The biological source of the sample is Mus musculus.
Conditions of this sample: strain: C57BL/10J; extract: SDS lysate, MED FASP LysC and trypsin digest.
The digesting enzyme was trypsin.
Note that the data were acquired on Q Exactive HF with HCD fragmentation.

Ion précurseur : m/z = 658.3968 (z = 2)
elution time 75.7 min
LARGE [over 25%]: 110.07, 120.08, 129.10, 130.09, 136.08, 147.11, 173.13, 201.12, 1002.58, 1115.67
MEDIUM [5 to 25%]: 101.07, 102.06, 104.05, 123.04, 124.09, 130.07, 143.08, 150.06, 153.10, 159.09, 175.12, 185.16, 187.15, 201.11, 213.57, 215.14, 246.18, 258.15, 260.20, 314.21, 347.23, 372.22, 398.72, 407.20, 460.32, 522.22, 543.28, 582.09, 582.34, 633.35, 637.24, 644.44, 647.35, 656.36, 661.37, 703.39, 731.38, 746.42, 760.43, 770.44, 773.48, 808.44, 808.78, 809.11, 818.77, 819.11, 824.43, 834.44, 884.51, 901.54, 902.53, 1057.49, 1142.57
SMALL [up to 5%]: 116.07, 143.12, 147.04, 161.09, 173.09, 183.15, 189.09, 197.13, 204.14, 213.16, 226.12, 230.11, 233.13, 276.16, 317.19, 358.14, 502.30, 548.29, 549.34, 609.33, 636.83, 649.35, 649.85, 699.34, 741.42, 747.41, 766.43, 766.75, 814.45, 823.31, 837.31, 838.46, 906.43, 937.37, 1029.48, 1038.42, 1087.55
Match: TVLTQEAIITVK
Assignment confidence: 50%
Lower-ranked matches: TVLTQEALITVK (confidence 50%)
Neutral mass: 1314.779 Da
Peak labels, assuming the first: y1 (147.11), y2 (246.18), y3 (347.23), y4 (460.32), y6 (644.44), y7 (773.48), y8 (901.54), y9 (1002.58), y10 (1115.67), b2 (201.12), b3 (314.21), y1-H2O (129.10), y1-NH3 (130.09), y8-NH3 (884.51), y10-H2O++ (549.34), a2 (173.13), imm Q (101.07), imm E (102.06)